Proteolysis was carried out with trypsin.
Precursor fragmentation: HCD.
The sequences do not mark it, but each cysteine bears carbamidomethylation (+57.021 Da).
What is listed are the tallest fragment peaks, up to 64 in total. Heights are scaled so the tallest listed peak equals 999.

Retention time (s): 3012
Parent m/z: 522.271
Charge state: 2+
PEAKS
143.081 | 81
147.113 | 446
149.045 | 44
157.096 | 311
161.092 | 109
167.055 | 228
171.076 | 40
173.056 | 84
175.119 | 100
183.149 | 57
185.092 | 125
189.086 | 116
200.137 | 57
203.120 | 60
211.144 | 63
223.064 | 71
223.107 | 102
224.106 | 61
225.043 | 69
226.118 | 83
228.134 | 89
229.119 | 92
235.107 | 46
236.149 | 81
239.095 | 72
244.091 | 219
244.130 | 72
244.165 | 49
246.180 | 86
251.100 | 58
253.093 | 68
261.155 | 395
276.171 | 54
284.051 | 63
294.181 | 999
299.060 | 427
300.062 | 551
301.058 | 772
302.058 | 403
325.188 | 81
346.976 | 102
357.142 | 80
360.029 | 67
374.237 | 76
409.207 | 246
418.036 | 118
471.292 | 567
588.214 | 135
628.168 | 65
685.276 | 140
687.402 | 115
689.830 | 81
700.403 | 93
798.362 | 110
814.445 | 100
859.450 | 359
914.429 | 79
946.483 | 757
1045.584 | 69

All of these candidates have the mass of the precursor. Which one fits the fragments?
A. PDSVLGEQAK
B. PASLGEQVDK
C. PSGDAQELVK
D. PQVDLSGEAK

PSGDAQELVK, labeled C. Count the b and y ions that match: 2 for A, 2 for B, 9 for C and 4 for D.

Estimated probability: 0.99
Fragment ions: 147.113 y1; 157.096 a2; 185.092 b2; 244.091 internal-GDA; 246.180 y2; 357.142 b4; 685.276 b7; 687.402 y6; 798.362 b8; 859.450 y8; 946.483 y9